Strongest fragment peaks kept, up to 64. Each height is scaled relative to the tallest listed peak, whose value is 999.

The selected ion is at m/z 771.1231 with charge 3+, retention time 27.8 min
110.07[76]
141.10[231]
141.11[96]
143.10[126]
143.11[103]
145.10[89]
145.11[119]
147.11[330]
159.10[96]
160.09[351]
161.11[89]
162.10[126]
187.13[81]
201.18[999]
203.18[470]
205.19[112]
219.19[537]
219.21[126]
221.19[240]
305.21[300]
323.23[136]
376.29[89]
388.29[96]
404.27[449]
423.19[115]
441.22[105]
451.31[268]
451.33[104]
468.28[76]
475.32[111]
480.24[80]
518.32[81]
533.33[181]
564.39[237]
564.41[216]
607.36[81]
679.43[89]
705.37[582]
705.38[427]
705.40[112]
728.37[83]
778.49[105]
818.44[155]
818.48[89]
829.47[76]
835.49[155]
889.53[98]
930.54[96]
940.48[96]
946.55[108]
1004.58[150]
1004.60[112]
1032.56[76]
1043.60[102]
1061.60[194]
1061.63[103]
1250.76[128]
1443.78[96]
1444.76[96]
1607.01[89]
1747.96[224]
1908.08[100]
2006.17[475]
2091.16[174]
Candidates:
1. (+304.21)-VEGDIK(+304.21)GPEVDIK(+304.21): about even
2. (+304.21)-VEGDLK(+304.21)GPEVDIK(+304.21): about even
Fragment annotation for the first candidate:
m/z 305.21: cleaved tag
m/z 376.29: a1
m/z 404.27: b1
m/z 451.31: y1
m/z 533.33: b2
m/z 564.41: y2
m/z 679.43: y3
m/z 705.37: b4
m/z 778.49: y4
m/z 818.44: b5
m/z 889.53: y5-18
m/z 1004.58: y6
m/z 1043.60: y7-18
m/z 1061.60: y7
m/z 1250.76: b6
m/z 1607.01: y9
m/z 1747.96: b11
m/z 1908.08: y12

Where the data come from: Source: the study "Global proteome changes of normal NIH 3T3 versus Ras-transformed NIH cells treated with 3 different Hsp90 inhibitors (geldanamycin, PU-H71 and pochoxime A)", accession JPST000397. Taxonomy: Mus musculus. The sample: material: cultured fibroblast cells; time: 24 h treatment; medium: DMEM with 10% fetal bovine serum; mixed in run: normal NIH-3T3 and Ras-transformed NIH-3T3 cells treated with vehicle (DMSO), geldanamycin, PU-H71 or pochoxime A. Digestion: trypsin. Source instrument: TripleTOF 5600.